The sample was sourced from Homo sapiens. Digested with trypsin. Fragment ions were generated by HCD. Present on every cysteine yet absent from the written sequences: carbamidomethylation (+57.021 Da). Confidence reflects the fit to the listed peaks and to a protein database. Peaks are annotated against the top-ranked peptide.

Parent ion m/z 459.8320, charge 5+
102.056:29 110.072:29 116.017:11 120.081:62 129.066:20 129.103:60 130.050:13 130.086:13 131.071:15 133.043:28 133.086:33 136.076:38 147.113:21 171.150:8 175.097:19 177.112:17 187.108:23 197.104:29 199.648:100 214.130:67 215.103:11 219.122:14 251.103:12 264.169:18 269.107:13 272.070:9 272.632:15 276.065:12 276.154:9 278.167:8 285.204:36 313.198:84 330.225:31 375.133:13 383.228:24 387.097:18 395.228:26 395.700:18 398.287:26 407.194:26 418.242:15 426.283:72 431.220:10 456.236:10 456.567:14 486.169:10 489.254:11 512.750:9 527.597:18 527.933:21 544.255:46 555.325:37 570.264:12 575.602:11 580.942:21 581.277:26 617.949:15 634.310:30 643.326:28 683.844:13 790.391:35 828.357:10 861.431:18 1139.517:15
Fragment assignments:
m/z 102.056: imm. E
m/z 110.072: imm. H
m/z 120.081: imm. F
m/z 129.103: y_1-18
m/z 130.086: y_1-17
m/z 133.043: imm. C(cam)
m/z 136.076: imm. Y
m/z 147.113: y_1
m/z 187.108: DV-28 internal
m/z 197.104: b_2-17
m/z 214.130: b_2
m/z 215.103: DV internal
m/z 269.107: HM internal
m/z 272.632: y_4^2
m/z 276.065: CD internal
m/z 276.154: y_2
m/z 278.167: b_5^2
m/z 285.204: a_3
m/z 313.198: b_3
m/z 375.133: CDV internal
m/z 395.700: y_6^2
m/z 398.287: a_4
m/z 407.194: y_3
m/z 426.283: b_4
m/z 431.220: y_7^2
m/z 456.236: y_11^3
m/z 456.567: y_11^3 M+1
m/z 489.254: y_12^3
m/z 512.750: y_8^2
m/z 527.597: y_13^3
m/z 527.933: y_13^3 M+1
m/z 544.255: y_4
m/z 555.325: b_5
m/z 570.264: y_9^2
m/z 580.942: y_14^3
m/z 581.277: y_14^3 M+1
m/z 634.310: y_10^2
m/z 643.326: y_5
m/z 683.844: y_11^2
m/z 790.391: y_6
m/z 861.431: y_7
m/z 1139.517: y_9
Candidate: GRVIECDVVKDYAFVHMEK [0.99]
Modifications: only the fixed ones; Elemental formula: C101H159N27O30S2; Theoretical neutral mass: 2294.1188 Da; Mass error: +2.1 ppm; Precursor neutral mass: 2294.124 Da